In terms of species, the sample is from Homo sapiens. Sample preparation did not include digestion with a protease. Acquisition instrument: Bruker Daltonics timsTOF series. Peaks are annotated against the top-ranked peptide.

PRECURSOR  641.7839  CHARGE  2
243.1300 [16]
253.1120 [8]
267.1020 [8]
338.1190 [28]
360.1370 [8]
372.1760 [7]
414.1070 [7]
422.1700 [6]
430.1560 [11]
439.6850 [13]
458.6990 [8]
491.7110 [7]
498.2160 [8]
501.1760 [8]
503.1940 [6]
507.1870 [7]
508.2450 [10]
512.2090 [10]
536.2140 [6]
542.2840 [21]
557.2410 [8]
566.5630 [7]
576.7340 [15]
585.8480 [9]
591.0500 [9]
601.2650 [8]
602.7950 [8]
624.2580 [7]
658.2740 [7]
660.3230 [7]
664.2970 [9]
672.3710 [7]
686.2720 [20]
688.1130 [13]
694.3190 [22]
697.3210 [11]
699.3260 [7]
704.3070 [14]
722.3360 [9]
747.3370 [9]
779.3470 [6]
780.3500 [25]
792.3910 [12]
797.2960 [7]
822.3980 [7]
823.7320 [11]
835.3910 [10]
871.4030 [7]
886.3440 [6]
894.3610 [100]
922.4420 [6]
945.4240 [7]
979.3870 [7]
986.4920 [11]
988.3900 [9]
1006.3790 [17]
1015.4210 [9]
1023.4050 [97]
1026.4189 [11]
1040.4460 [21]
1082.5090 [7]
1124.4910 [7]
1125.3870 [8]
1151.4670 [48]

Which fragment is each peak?
243.1300,y2-NH3
372.1760,y3-NH3
430.1560,int. GDEQ
503.1940,b9-H2O++
512.2090,b9++
686.2720,int. PTWGDE
694.3190,a6
704.3070,b6-H2O
722.3360,b6
747.3370,y6
779.3470,b7
894.3610,b8
945.4240,y8
1023.4050,b9
1082.5090,y9
1151.4670,b10

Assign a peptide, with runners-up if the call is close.
AEHPTWGDEQL, probability 99%

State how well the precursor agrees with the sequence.
m/z (calc) = 641.7886; error = -7.3 ppm.

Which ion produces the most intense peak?
The ion observed at m/z 894.3610 is b8. It represents the first 8 residues (AEHPTWGD), charge 1+.